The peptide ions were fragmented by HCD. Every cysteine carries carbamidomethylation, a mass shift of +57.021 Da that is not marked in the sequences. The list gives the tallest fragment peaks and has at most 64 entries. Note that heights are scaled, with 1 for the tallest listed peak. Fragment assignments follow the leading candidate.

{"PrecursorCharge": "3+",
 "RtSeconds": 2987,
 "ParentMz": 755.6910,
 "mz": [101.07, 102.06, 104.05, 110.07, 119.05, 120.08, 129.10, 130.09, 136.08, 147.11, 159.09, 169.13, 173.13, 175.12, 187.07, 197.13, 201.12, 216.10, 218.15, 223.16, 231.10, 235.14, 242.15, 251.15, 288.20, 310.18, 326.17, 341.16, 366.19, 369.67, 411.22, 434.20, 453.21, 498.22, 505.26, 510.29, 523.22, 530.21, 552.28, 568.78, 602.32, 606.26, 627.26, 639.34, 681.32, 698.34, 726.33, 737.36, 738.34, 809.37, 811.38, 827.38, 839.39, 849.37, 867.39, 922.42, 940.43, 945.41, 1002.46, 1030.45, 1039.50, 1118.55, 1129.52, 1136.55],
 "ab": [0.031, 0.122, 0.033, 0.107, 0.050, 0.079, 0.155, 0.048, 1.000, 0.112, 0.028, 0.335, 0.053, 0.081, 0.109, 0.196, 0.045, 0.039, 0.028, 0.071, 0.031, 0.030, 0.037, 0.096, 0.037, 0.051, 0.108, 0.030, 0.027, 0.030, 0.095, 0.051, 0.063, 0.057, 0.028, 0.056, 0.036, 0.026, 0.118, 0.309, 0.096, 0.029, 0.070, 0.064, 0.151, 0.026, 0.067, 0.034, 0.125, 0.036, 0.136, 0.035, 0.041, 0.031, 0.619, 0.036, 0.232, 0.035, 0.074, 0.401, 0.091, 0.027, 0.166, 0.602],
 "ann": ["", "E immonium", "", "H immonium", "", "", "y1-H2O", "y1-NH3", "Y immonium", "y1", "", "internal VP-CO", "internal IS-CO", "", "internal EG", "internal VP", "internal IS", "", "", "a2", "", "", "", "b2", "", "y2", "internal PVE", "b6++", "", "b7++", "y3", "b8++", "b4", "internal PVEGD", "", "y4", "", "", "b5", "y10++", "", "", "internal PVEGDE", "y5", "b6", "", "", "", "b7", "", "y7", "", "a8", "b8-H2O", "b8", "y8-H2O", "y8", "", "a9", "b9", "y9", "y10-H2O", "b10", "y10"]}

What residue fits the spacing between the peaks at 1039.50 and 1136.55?
Gap: 97.05 | Match: proline (P) | Residue mass: 97.05

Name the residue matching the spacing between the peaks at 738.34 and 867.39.
Observed difference: 129.05. Matching residue: glutamate (E). Residue mass: 129.04.

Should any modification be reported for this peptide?
No.

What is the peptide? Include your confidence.
HISDVEGEYVPVEGDEVTYK (99%)

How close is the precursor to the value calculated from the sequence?
The calculated m/z comes out at 755.6901, for an error of +1.2 ppm.

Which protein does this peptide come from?
Calcium-regulated heat-stable protein 1 (CARHSP1, Q9Y2V2), residues 91 to 110.